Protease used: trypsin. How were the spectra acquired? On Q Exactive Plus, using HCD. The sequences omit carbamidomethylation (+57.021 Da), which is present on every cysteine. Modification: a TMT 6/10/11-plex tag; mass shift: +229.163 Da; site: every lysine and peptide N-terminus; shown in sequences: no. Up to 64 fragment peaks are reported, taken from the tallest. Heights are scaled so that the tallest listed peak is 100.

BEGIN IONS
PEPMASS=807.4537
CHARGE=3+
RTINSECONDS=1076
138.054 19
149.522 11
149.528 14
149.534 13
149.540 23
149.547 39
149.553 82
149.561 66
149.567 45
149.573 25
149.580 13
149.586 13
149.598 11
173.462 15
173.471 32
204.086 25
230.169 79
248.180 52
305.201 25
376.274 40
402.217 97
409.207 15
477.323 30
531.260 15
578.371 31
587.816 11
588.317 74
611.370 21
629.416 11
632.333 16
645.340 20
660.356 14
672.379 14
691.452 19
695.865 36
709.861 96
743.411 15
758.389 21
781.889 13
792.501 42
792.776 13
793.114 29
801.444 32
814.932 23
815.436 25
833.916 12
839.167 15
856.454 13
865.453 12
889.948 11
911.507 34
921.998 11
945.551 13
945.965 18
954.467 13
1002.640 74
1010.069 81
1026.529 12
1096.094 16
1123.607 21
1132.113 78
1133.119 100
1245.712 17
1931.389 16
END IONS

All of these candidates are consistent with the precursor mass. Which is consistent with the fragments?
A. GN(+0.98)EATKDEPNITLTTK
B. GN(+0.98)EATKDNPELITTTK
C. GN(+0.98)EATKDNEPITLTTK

GN(+0.98)EATKDNEPITLTTK (C). The b and y ions that match come to 15 for A, 14 for B and 18 for C.

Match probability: 0.98
What each peak is: 376.274 -> y_1 | 477.323 -> y_2 | 578.371 -> y_3 | 691.452 -> y_4 | 792.501 -> y_5 | 1002.640 -> y_7 | 1245.712 -> y_9 | 945.551 -> y_13²⁺ | 1010.069 -> y_14²⁺ | 402.217 -> b_2 | 531.260 -> b_3 | 588.317 -> b_7²⁺ | 645.340 -> b_8²⁺ | 709.861 -> b_9²⁺ | 758.389 -> b_10²⁺ | 814.932 -> b_11²⁺ | 865.453 -> b_12²⁺ | 921.998 -> b_13²⁺ | 856.454 -> b_12-H2O²⁺ | 801.444 -> precursor-H2O³⁺ | 230.169 -> whole tag | 815.436 -> b_11²⁺ M+1